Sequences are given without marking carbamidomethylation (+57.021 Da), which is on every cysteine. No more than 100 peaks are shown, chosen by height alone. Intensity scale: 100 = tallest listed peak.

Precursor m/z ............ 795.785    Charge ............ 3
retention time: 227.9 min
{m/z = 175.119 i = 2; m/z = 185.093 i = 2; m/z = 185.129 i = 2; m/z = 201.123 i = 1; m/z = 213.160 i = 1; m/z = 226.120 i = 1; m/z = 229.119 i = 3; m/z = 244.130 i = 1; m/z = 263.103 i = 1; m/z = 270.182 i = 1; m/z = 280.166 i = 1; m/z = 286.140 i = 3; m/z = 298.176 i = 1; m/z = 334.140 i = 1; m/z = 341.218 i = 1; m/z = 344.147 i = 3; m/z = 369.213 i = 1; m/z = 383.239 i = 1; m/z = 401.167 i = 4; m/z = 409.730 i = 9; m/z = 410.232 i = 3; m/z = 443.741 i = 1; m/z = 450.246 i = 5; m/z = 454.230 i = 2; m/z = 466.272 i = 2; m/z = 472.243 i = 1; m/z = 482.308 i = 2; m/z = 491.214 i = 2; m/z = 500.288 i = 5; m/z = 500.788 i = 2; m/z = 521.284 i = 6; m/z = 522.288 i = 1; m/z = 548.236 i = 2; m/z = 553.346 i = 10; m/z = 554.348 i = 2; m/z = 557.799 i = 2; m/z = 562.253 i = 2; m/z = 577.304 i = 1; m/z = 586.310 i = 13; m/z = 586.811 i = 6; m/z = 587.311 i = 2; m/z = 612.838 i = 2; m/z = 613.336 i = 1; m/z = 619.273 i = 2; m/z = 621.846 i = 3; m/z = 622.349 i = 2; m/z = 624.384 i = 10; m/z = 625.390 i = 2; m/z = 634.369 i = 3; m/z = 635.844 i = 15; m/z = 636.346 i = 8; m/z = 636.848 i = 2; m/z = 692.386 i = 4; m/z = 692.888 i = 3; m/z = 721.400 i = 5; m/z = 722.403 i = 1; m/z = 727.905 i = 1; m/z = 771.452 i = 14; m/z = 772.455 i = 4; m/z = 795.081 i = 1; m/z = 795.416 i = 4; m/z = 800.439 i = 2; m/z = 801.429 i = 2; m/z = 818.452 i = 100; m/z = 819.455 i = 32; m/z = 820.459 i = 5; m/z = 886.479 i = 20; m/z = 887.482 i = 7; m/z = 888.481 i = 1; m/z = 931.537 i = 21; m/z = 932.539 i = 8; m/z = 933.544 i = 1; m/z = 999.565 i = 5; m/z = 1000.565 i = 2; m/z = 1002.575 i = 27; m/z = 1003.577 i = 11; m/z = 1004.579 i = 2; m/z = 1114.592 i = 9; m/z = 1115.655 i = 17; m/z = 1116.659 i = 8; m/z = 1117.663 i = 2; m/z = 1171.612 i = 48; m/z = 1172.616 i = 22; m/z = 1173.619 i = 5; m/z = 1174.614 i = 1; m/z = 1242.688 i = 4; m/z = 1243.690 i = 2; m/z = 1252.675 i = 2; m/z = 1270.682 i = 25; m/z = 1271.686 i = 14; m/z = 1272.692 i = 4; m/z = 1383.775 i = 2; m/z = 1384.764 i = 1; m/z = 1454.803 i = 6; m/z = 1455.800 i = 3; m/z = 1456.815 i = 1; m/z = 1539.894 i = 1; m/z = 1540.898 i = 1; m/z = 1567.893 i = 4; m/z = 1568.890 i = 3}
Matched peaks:
mz,ion
175.12,y1
450.25,y4
521.28,y5
634.37,y6
721.40,y7
818.45,y8
409.73,y8²⁺
931.54,y9
466.27,y9²⁺
1002.58,y10
1115.66,y11
383.24,b3
482.31,b4
553.35,b5
624.38,b6
771.45,b7
886.48,b8
443.74,b8²⁺
999.57,b9
500.29,b9²⁺
1114.59,b10
557.80,b10²⁺
1171.61,b11
586.31,b11²⁺
1270.68,b12
635.84,b12²⁺
1383.78,b13
692.39,b13²⁺
1454.80,b14
727.91,b14²⁺
1567.89,b15
800.44,y8-H2O
801.43,y8-NH3
577.30,b11-H2O²⁺
1252.68,b12-H2O
1242.69,a12
1539.89,a15
185.09,internal-PS
185.13,internal-LA
201.12,internal-SI
213.16,internal-VL
229.12,internal-DL
263.10,internal-FD
270.18,internal-GVL
280.17,internal-LPS-H2O
286.14,internal-LDG
298.18,internal-LPS
334.14,internal-AFD
341.22,internal-GVLA
344.15,internal-DLD
369.21,internal-ALPS
401.17,internal-DLDG
491.21,internal-FDLD
410.23,y8²⁺ iso1
500.79,b9²⁺ iso1
522.29,y5 iso1
554.35,b5 iso1
586.81,b11²⁺ iso1
587.31,b11²⁺ iso2
625.39,b6 iso1
636.35,b12²⁺ iso1
636.85,b12²⁺ iso2
692.89,b13²⁺ iso1
722.40,y7 iso1
772.46,b7 iso1
819.46,y8 iso1
820.46,y8 iso2
887.48,b8 iso1
888.48,b8 iso2
932.54,y9 iso1
933.54,y9 iso2
1000.57,b9 iso1
1003.58,y10 iso1
1004.58,y10 iso2
1116.66,y11 iso1
1117.66,y11 iso2
1172.62,b11 iso1
1173.62,b11 iso2
1174.61,b11 iso3
1243.69,a12 iso1
1271.69,b12 iso1
1272.69,b12 iso2
1455.80,b14 iso1
1456.82,b14 iso2
1540.90,a15 iso1
1568.89,b15 iso1
ID: (+42.01)-ALRVAAFDLDGVLALPSIAGAFR
Match probability: 99%
Modifications: acetylation on the N-terminus; Calculated monoisotopic mass: 2384.3216 Da; Cleavages seen: 18 of 22; Protein match: Bifunctional epoxide hydrolase 2 (Ephx2, P34914); Location: 2-24; Taxon: Mus musculus

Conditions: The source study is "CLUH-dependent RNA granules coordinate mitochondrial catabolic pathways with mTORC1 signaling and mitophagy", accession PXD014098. Material from Mus musculus was analysed. The study asks how the mRNA-binding protein CLUH organises mitochondrial metabolism in liver cells in response to nutrients. Label-free proteomics compared primary hepatocytes from liver-specific Cluh knockout mice and wild-type littermates, under basal glucose-rich medium and after 2 h of HBSS starvation. Sample details: material: primary hepatocytes; genotype: liver-specific Cluh knockout. Protease: trypsin. Acquisition details: instrument Q Exactive, fragmentation HCD.